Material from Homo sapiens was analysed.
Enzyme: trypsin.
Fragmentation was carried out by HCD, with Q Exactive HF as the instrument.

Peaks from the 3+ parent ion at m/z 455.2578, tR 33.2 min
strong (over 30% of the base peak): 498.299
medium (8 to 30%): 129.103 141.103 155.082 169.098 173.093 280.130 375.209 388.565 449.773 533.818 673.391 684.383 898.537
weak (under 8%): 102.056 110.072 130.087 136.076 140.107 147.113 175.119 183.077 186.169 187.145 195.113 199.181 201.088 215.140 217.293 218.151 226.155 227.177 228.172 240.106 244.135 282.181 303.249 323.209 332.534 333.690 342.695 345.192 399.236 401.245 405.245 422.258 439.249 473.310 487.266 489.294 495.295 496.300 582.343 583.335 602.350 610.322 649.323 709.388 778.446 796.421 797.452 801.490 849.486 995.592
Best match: EAPAPPKAEAK[Propionyl]AK (90%)
Formula: C61H102N16O19
Calculated monoisotopic mass: 1362.7507 Da
Precursor error: +0.6 ppm
Share of listed intensity explained: 69%
Cleavages seen: 10 of 12
From protein: Large ribosomal subunit protein uL23 (RPL23A, P62750)
Location: 8-20
Neutral mass: 1362.752 Da
Order taken from the database: E1-A2, A10-K11
Fragment ions: 147.11: y1; 218.15: y2; 473.31: y4; 602.35: y5; 673.39: y6; 801.49: y7; 401.25: y7++; 898.54: y8; 449.77: y8++; 995.59: y9; 498.30: y9++; 533.82: y10++; 582.34: y11++; 388.57: y11+++; 201.09: b2; 129.10: y1-H2O; 130.09: y1-NH3; 489.29: y9-H2O++; 183.08: b2-H2O; 280.13: b3-H2O; 102.06: a1; 173.09: a2; 141.10: int. AP-CO; 169.10: int. AP; 195.11: int. PP; 226.16: int. PK; 323.21: int. PPK